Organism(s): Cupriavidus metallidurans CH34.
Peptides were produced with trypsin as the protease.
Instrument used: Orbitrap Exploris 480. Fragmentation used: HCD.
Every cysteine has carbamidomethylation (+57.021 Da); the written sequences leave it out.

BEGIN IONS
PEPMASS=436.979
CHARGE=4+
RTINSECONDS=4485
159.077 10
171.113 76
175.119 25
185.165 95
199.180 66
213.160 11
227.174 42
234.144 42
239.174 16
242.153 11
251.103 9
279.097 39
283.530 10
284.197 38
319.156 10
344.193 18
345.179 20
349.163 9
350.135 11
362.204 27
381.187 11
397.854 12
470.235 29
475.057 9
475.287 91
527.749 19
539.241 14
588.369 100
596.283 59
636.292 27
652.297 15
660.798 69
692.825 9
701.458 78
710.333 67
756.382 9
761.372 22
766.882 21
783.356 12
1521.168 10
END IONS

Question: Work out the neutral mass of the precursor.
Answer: Using (m/z − 1.00728) × 4, the mass is 1743.887 Da.

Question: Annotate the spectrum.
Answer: 175.119 -> y1, 539.241 -> y4, 636.292 -> y5, 783.356 -> y6, 470.235 -> y7 2+, 527.749 -> y8 2+, 596.283 -> y9 2+, 397.854 -> y9 3+, 660.798 -> y10 2+, 710.333 -> y11 2+, 766.882 -> y12 2+, 213.160 -> b2, 185.165 -> a2

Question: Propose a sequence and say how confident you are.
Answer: VILVEHDRFPGFCR
Estimated confidence: 99%
Next best: none
Further peaks fit a co-eluting peptide: GLLLLQSK (2+), giving 171.113 -> b2, 234.144 -> y2, 284.197 -> b3, 362.204 -> y3, 475.287 -> y4, 588.369 -> y5, 701.458 -> y6